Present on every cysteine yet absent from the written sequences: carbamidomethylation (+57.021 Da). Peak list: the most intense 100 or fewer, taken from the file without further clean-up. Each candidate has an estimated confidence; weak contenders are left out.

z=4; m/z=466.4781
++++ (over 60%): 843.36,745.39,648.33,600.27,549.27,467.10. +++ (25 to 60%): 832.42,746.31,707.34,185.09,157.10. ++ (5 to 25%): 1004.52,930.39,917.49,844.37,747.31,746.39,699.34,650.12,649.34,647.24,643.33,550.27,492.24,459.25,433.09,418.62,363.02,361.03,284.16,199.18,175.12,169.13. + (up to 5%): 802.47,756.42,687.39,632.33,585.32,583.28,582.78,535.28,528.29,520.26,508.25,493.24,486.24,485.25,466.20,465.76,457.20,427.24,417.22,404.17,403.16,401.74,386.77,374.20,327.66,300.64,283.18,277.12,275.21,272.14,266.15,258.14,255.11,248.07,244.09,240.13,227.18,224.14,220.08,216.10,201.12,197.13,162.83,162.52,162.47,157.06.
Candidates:
1) DRVNDVCSN[+0.9840]GDELIKK (prob. 90%)
Modified residues: deamidation on N9 | Chemical formula: C75H127N23O30S | Theoretical neutral mass: 1861.8840 Da | Precursor error: -0.4 ppm | Intensity explained: 12% | Protein: Spectrin alpha chain, non-erythrocytic 1 isoform X1 (sptan1, A0A6P6IX35) | Residues: 1932-1947 | Neutral mass: 1861.883 Da | Order not fixed by the main ion series: D1-R2, V3-N4, G10-I14
What each peak is: 255.11 b2-NH3, 272.14 b2, 275.21 y2, 300.64 b5²⁺, 401.74 y7²⁺, 459.25 y8²⁺, 485.25 b4, 582.78 y10²⁺, 600.27 b5, 699.34 b6, 802.47 y7, 917.49 y8, 1004.52 y9

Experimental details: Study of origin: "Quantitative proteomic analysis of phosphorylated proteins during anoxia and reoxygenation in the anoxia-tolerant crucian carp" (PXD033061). The specimen is from Carassius carassius. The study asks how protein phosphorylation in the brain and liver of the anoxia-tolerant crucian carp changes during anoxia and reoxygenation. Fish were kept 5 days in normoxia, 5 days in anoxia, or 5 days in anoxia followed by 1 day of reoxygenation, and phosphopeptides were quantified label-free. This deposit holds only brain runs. The sample: material: brain; extract: phosphopeptides (TiO2 enrichment). The peptides result from digestion with trypsin. Mass spectrometer used: Q Exactive.